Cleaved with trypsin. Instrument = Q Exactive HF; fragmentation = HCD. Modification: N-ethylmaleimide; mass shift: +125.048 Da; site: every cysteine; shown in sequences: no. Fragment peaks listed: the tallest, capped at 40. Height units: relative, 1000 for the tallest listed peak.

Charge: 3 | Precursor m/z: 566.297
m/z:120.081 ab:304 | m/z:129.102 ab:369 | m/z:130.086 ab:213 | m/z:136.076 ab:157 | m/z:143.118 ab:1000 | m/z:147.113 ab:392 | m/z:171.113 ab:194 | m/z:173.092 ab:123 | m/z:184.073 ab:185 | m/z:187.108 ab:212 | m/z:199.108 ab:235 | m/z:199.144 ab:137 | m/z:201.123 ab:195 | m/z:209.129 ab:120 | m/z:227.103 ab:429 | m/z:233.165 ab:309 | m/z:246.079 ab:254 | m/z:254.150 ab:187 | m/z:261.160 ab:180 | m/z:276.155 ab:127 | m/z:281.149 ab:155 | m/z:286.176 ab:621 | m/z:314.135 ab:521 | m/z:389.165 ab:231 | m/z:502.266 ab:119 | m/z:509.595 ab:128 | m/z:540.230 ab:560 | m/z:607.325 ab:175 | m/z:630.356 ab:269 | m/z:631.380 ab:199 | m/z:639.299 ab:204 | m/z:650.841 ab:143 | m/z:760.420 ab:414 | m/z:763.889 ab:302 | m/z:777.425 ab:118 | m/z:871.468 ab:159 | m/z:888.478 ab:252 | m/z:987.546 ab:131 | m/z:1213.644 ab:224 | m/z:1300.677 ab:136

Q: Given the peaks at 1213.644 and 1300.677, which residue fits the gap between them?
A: The gap comes to 87.033. The residue that fits is serine (S), residue mass 87.032.

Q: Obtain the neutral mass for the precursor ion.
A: 1695.869 Da = 3 × (m/z − 1.00728).

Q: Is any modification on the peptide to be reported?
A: Yes; a diglycine remnant of ubiquitin on K11.

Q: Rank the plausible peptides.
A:
  GIPESPEVQEK[GG]LEK | very strong, 99%

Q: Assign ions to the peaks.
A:
143.118: a2+
540.230: internal PESPE
314.135: internal PES
760.420: y5+
147.113: y1+
129.102: y1-H2O+
763.889: y12++
888.478: y6+
1213.644: y9+
130.086: y1-NH3+
639.299: internal PESPEV
631.380: y4+
171.113: b2+
607.325: y9++
650.841: y10++
1300.677: y10+
987.546: y7+
509.595: y12+++
276.155: y2+